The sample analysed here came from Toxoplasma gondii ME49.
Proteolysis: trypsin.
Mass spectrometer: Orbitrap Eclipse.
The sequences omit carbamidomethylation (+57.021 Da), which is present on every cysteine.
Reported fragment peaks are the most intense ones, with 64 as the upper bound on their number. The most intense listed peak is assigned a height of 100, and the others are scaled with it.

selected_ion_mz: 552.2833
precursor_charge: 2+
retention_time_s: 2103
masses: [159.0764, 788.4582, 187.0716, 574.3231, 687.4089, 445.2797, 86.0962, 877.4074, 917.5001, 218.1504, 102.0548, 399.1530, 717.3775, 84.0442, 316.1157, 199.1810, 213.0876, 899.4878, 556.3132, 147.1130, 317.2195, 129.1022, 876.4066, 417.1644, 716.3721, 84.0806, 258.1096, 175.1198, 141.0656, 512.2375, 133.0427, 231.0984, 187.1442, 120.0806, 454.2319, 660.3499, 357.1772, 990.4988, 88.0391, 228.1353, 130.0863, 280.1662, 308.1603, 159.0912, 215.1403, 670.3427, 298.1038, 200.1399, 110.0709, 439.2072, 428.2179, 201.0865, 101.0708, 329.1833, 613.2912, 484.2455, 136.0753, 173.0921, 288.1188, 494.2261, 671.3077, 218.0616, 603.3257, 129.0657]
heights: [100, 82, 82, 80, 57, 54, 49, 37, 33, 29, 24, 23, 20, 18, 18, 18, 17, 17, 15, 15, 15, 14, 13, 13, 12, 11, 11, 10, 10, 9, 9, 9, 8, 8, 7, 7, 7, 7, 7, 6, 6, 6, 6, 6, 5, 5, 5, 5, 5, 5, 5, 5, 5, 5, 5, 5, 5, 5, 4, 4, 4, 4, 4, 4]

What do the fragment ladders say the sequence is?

The 2+ precursor at m/z 552.2833 corresponds to a neutral mass of 1102.552 Da.

Reading from the C-terminal end, the y series starts at water plus a proton (19.018):
y1 147.1130: +128.0952 = K
y2 218.1504: +71.0374 = A
y3 317.2195: +99.0691 = V
y(n) 445.2797: +128.0602 = a gap that may be Q, or A + G (this step gives no order)
y(n) 574.3231: +129.0434 = E
y(n) 687.4089: +113.0858 = L/I
y(n) 788.4582: +101.0493 = T
y(n) 917.5001: +129.0419 = E
Remainder from the last y ion to MH+: 186.06 = a gap that may be A + D, or E + G (this step gives no order)

The b ladder begins at 1.007 (a proton) and is read from the N-terminus:
b(n) 187.0716: +186.0643 = a gap that may be W, or A + D, or E + G (this step gives no order)
b(n) 316.1157: +129.0441 = E
b(n) 417.1644: +101.0487 = T

From these steps alone: [186.0643]ETLE[128.0602]VAK. L = Leu or Ile.

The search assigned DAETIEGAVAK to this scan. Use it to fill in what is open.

DA weighs 186.064, for the gap of 186.0643.
GA weighs 128.059, for the gap of 128.0602.
Calculated mass 1102.551 Da; observed 1102.552 Da.

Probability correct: 0.99
Ion assignments: 147.1130 = y1 | 218.1504 = y2 | 317.2195 = y3 | 445.2797 = y5 | 574.3231 = y6 | 687.4089 = y7 | 788.4582 = y8 | 917.5001 = y9 | 187.0716 = b2 | 316.1157 = b3 | 417.1644 = b4 | 129.1022 = y1-H2O | 130.0863 = y1-NH3 | 200.1399 = y2-H2O | 556.3132 = y6-H2O | 899.4878 = y9-H2O | 298.1038 = b3-H2O | 399.1530 = b4-H2O | 512.2375 = b5-H2O | 88.0391 = a1 | 159.0764 = a2 | 288.1188 = a3 | 101.0708 = int(GA-CO) | 129.0657 = int(GA) | 173.0921 = int(AE-CO) | 187.1442 = int(TI-CO) | 201.0865 = int(AE) | 213.0876 = int(ET-H2O) | 215.1403 = int(TI) | 228.1353 = int(GAV) | 231.0984 = int(ET) | 258.1096 = int(EGA) | 357.1772 = int(EGAV) | 84.0442 = Imm-E-H2O | 84.0806 = Imm-K-NH3 | 86.0962 = Imm-L/I | 102.0548 = Imm-E